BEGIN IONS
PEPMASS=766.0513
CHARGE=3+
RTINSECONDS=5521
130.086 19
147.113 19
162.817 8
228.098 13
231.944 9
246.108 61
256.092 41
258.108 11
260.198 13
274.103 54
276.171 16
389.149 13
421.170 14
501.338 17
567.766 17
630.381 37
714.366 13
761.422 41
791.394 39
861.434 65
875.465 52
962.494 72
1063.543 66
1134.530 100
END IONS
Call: [Carbamidomethyl]-SEFKLELDDVTSNMEQIIK, 0.75
Precursor neutral mass: 2295.132 Da
Fragment ions: 1134.530 = b9, 962.494 = y8, 1063.543 = y9, 246.108 = a2, 274.103 = b2, 875.465 = y7, 256.092 = b2-H2O, 761.422 = y6, 791.394 = b6, 630.381 = y5, 147.113 = y1, 130.086 = y1-NH3, 567.766 = b9++, 501.338 = y4, 276.171 = internal-FK, 421.170 = b3, 260.198 = y2, 389.149 = internal-MEQ, 258.108 = internal-EQ

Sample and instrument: The biological material was derived from Mus musculus. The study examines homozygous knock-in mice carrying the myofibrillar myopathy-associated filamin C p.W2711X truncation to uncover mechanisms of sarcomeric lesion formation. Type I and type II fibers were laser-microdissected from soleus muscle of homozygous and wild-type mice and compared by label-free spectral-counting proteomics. Recorded for this sample: material: soleus muscle fiber sarcoplasm, laser-microdissected; extract: tryptic digest. Protein digestion was performed with trypsin. Measurements were performed with Q Exactive as the instrument.